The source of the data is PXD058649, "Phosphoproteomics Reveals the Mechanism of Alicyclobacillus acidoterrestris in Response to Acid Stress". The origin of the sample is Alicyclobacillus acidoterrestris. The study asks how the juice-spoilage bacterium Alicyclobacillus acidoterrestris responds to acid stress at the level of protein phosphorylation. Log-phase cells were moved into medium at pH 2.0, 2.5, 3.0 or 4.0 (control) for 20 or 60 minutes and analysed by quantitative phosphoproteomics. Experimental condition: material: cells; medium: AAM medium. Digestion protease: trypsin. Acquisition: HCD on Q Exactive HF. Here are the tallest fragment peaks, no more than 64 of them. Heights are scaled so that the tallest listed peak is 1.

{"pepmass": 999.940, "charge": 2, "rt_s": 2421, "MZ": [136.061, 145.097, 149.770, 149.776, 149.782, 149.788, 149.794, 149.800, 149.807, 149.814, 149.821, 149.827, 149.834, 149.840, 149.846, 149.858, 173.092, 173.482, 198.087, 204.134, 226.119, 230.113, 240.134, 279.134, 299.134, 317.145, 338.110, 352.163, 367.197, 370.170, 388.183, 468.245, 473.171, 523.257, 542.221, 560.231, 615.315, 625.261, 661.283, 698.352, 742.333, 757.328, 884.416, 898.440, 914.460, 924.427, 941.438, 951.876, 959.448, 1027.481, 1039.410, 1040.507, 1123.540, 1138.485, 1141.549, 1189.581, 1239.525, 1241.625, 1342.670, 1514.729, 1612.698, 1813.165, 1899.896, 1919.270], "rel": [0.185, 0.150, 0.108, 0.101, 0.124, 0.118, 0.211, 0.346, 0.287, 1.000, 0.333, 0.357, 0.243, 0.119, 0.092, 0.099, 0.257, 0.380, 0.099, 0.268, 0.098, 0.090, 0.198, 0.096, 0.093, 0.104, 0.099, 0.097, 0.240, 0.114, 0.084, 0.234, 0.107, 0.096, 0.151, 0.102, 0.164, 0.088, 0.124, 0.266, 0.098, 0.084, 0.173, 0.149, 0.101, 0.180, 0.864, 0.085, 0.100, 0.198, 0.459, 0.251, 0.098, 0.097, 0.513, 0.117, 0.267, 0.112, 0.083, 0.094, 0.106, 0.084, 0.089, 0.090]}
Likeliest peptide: TAGSAGDTVTVGGET[Phospho]FTYGK
Posterior probability: 99%
Calculated monoisotopic mass: 1997.8619 Da
Share of listed intensity explained: 43%
Bond coverage: 13 of 19
From protein: Big-1 domain-containing protein (K1I37_02990, A0A9E6ZI39)
Position in protein: 970-989
Organism: Alicyclobacillus acidoterrestris
Observed mass: 1997.865 Da
Residues whose order the peaks leave open: T1-A2, G6-D7, G12-T15, G19-K20
Annotation: 941.44 y9-H3PO4, 1141.55 y11-H3PO4, 1039.41 y9, 204.13 y2, 1239.53 y11, 698.35 y6-H3PO4, 173.09 b2, 1040.51 y10-H3PO4, 367.20 y3, 468.25 y4, 884.42 y8-H3PO4, 615.32 y5, 542.22 b7-H2O, 145.10 a2, 661.28 b8, 370.17 b5-H2O, 317.15 b4, 560.23 b7, 742.33 b9-H2O, 1138.49 y10, 299.13 b4-H2O, 230.11 b3, 388.18 b5